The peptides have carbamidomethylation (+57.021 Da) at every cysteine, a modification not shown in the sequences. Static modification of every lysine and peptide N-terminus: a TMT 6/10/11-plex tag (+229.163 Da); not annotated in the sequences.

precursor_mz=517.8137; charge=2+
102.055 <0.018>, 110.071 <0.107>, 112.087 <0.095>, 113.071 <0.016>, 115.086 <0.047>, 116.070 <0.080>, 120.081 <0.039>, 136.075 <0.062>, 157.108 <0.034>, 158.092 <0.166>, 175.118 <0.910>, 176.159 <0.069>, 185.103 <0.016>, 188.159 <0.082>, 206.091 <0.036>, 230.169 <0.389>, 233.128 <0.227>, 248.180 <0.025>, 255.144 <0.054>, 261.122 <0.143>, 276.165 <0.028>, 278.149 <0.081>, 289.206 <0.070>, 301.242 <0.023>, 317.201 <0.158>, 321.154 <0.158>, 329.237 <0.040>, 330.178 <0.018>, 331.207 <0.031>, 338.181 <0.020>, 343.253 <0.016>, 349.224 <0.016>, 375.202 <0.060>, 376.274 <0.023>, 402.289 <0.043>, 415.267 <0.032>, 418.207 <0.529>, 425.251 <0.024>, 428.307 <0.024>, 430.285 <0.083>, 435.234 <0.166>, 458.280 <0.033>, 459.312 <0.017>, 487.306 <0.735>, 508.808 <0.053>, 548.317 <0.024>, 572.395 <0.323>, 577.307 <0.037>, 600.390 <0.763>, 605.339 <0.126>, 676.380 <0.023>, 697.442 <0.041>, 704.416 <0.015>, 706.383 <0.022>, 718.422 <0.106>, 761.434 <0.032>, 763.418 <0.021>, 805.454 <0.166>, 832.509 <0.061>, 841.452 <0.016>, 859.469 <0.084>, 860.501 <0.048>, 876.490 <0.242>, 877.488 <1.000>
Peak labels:
| m/z | ion |
|---|---|
| 175.118 | y1 |
| 600.390 | b4 |
| 487.306 | b3 |
| 418.207 | y3-NH3 |
| 230.169 | tag ion |
| 572.395 | a4 |
| 233.128 | int PY-CO |
| 158.092 | y1-NH3 |
| 435.234 | y3 |
| 321.154 | y2-NH3 |
| 317.201 | b1 |
| 261.122 | int PY |
| 605.339 | y5 |
| 718.422 | y6 |
| 112.087 | imm R-NH3 |
| 430.285 | b2 |
| 289.206 | a1 |
| 136.075 | imm Y |
| 832.509 | a6 |
| 508.808 | parent-H2O++ |
| 860.501 | b6 |
| 402.289 | a2 |
| 697.442 | b5 |
| 157.108 | y1-H2O |
| 548.317 | y4 |
| 338.181 | y2 |
| 459.312 | a3 |
ID: SLGIPYR
Estimated confidence: 99%
Modifications: only the fixed ones; Molecular formula: C45[13C]4H80N11[15N]O12; Monoisotopic mass: 1033.6123 Da; Mass error: +0.5 ppm; Explained intensity: 67%; Bonds covered: 6 of 6; From protein: serine--tRNA ligase (NEMVEDRAFT_v1g239510, A7RN37); Location: 351-357; Precursor neutral mass: 1033.613 Da; Stretches of unproven order: none

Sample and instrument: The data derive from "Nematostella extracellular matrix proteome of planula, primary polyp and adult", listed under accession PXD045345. The material is from Nematostella vectensis. Conditions of this sample: material: decellularized mesoglea (extracellular matrix). Enzyme: trypsin. Data acquired on Q Exactive.